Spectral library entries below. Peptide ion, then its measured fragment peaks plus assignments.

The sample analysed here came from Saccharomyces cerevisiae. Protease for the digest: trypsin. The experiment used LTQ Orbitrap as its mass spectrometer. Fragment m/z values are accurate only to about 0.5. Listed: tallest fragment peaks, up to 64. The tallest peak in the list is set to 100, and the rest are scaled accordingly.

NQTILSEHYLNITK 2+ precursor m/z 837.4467
'309.24','1.8'|'326.34','6.3'|'422.11','2.4'|'439.23','6.2' b4-H2O|'475.31','4.0' y4|'588.30','3.3' y5
'635.16','1.7'|'637.30','2.2'|'657.17','2.0'|'665.89','1.5'|'690.41','1.5'|'707.60','3.7'
'716.42','10.7' y12²⁺|'717.08','1.9'|'751.57','5.3' y6|'755.87','2.4'|'762.98','2.9'|'764.39','2.8'
'771.54','3.4'|'784.32','100.0'|'785.54','3.9'|'788.11','2.2'|'792.33','2.0'|'793.48','1.6'
'794.60','1.7'|'795.91','1.8'|'801.36','2.0'|'810.30','1.9'|'810.96','3.6'|'811.57','2.9'
'812.94','2.9'|'813.92','2.2'|'814.92','4.5'|'817.48','1.9'|'818.56','12.4'|'819.90','32.6'
'820.91','22.9'|'822.16','7.2'|'823.32','8.5'|'824.31','9.1'|'827.38','2.2'|'828.44','5.9' parent-H2O²⁺
'829.11','4.6'|'857.42','1.8'|'888.50','13.0' y7|'889.64','2.4' y7 13C|'923.27','4.6'|'1017.60','6.1' y8
'1086.48','5.7'|'1087.73','2.0'|'1104.51','26.8' y9|'1105.65','2.9' y9 13C|'1182.49','1.7'|'1184.84','1.6'
'1199.67','10.0' b10|'1200.73','2.9'|'1217.09','3.2'|'1217.69','30.9' y10|'1218.73','4.1' y10 13C|'1313.68','5.2'
'1330.77','9.4' y11|'1426.71','10.1' b12|'1427.92','1.9'|'1431.78','7.9' y12
ID confidence: confident

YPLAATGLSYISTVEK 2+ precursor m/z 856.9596
'445.24','6.0' b4|'509.48','6.1'|'516.23','7.6' b5|'543.31','6.5'|'548.48','8.2'|'563.41','8.8' y5
'599.36','6.7'|'604.49','7.5'|'617.60','6.3'|'625.60','5.9'|'635.47','5.6'|'642.47','20.7'
'653.42','16.2'|'676.34','6.3' y6|'686.53','7.1'|'718.83','8.7'|'727.33','7.0'|'728.67','4.7'
'751.54','13.0'|'752.56','7.4'|'755.52','9.2'|'769.69','9.1'|'775.46','8.0' y15²⁺|'787.69','7.4'
'805.59','11.1'|'810.28','4.8'|'812.64','5.8'|'819.90','5.8'|'820.57','5.9'|'821.60','7.7'
'826.91','7.4'|'828.24','7.0'|'829.59','5.3'|'831.73','5.8'|'832.95','9.9'|'834.34','7.8'
'835.12','10.3'|'835.93','7.5'|'838.01','9.9'|'838.68','59.3'|'839.55','28.9'|'844.48','8.1'
'845.25','6.4'|'846.53','6.4' a9|'847.33','16.9'|'848.18','8.3'|'906.95','5.4'|'926.56','16.8' y8
'963.63','6.5'|'993.79','5.4'|'1008.79','5.9'|'1039.67','7.0' y9|'1060.57','100.0'|'1061.59','5.7'
'1071.26','6.7'|'1077.78','10.8'|'1096.59','29.5' y10|'1107.71','7.1'|'1189.62','22.0'|'1197.69','31.1' y11
'1250.82','4.7'|'1268.68','26.4' y12|'1339.73','15.4' y13|'1452.53','5.1'
ID confidence: confident

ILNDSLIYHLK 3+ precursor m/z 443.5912
'199.22','4.8'|'227.00','6.2'|'337.35','2.5' y5²⁺|'369.14','2.6'|'371.43','3.6'|'387.38','2.6'
'388.58','1.9'|'392.78','2.1'|'395.04','2.4'|'396.44','2.0'|'397.49','3.0'|'398.64','3.8'
'399.86','2.4'|'403.77','2.2'|'406.65','6.5'|'407.57','10.9'|'408.51','2.6'|'412.83','5.9'
'413.94','5.4'|'415.09','2.1'|'418.82','6.9'|'419.70','6.6'|'420.42','4.9'|'421.12','4.5'
'422.19','5.0'|'423.81','2.5'|'424.44','1.8'|'425.09','18.0'|'426.01','14.3'|'427.29','2.4'
'428.19','3.8'|'428.89','7.5'|'429.86','4.3'|'430.98','8.3'|'432.01','4.0'|'432.78','2.2'
'433.77','15.7'|'434.39','12.4'|'435.05','8.9'|'436.08','2.6'|'436.71','4.2'|'437.43','2.0'
'472.35','3.3'|'495.03','4.0' y8²⁺|'522.79','1.9'|'525.21','3.4'|'526.09','2.3'|'542.72','2.7'
'543.52','7.1'|'552.05','100.0' y9²⁺|'553.02','1.7'|'560.42','8.1' y4|'561.51','2.0' y4 13C|'563.20','5.7'
'564.98','4.0'|'573.07','2.2'|'583.10','2.3'|'603.32','2.6'|'608.36','24.3' y10²⁺|'609.04','10.2'
'656.13','3.4'|'673.44','5.2' y5|'674.56','1.8' y5 13C|'873.61','1.6' y7
ID confidence: confident

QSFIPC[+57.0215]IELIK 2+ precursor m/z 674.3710
'216.06','1.0'|'346.10','1.3'|'363.23','3.8' b3|'407.22','3.3'|'408.30','1.5'|'430.51','1.9'
'431.21','5.6'|'436.87','8.8' y7²⁺|'448.36','1.2'|'458.45','5.4'|'459.32','4.8'|'476.27','5.2' b4
'502.50','1.1'|'508.21','1.0'|'544.45','1.2'|'560.36','20.2'|'561.07','15.6'|'573.24','2.5' b5
'573.99','1.9'|'610.31','1.0'|'617.40','1.7'|'637.51','1.4'|'638.52','2.1'|'639.32','1.1'
'652.20','1.8'|'655.45','4.2'|'656.53','8.5'|'657.55','1.5'|'658.62','1.1'|'659.43','1.8'
'661.74','1.1'|'664.54','5.1'|'665.47','100.0' parent-H2O²⁺|'869.62','1.1'|'872.48','68.0' y7|'886.83','1.0'
'921.40','1.4'|'922.50','1.1'|'939.46','1.4'|'957.37','1.1'|'985.64','4.1' y8|'1032.68','2.8'
'1119.58','3.4'|'1120.56','1.5'|'1132.61','4.2' y9|'1145.70','2.8'|'1146.80','1.0'|'1183.99','1.7'
'1199.58','1.2'|'1200.52','1.0'|'1201.67','1.4'
ID confidence: confident

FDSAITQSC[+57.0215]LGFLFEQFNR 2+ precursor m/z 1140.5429
'534.22','12.2' b5|'547.06','10.6'|'564.44','41.5' y4|'693.28','57.7' y5|'694.39','12.0' y5 13C|'719.48','24.1'
'727.66','11.8'|'729.53','34.6'|'730.47','12.3'|'763.44','13.8' b7|'840.46','87.5' y6|'841.42','9.4' y6 13C
'874.22','11.3'|'883.68','10.0'|'930.81','11.2'|'953.40','79.7' y7|'954.26','35.5' y7 13C|'957.15','12.4'
'966.05','12.0' y16²⁺|'993.40','11.7' b9-NH3|'1009.33','20.4' y17²⁺|'1010.31','21.6' b9|'1032.59','19.6'|'1033.87','11.3'
'1044.34','14.6'|'1070.48','11.0'|'1100.63','47.1' y8|'1103.82','12.0'|'1104.79','10.7'|'1106.41','11.7' b10-NH3
'1118.42','13.9'|'1122.49','22.2'|'1123.39','59.5' b10|'1157.55','100.0' y9|'1158.49','15.3' y9 13C|'1180.63','10.8' b11
'1218.20','10.7'|'1270.70','30.2' y10|'1271.64','13.9' y10 13C|'1327.24','24.7'|'1328.27','22.3'|'1364.40','10.9'
'1404.79','11.5'|'1422.50','20.7' b13-H2O|'1430.70','39.4' y11|'1440.51','40.9' b13|'1500.82','10.0'|'1517.64','90.4' y12
'1518.71','24.0' y12 13C|'1561.47','61.1'|'1562.75','10.8'|'1569.98','15.6'|'1587.60','24.6' b14|'1588.77','12.7' b14 13C
'1645.61','22.3' y13|'1680.58','11.7'|'1716.71','15.1' b15|'1717.66','12.7' b15 13C|'1746.74','92.6' y14|'1747.90','26.3' y14 13C
'1767.25','12.8'|'1844.76','17.0' b16|'1974.01','13.3'|'1991.67','16.2' b17
ID confidence: confident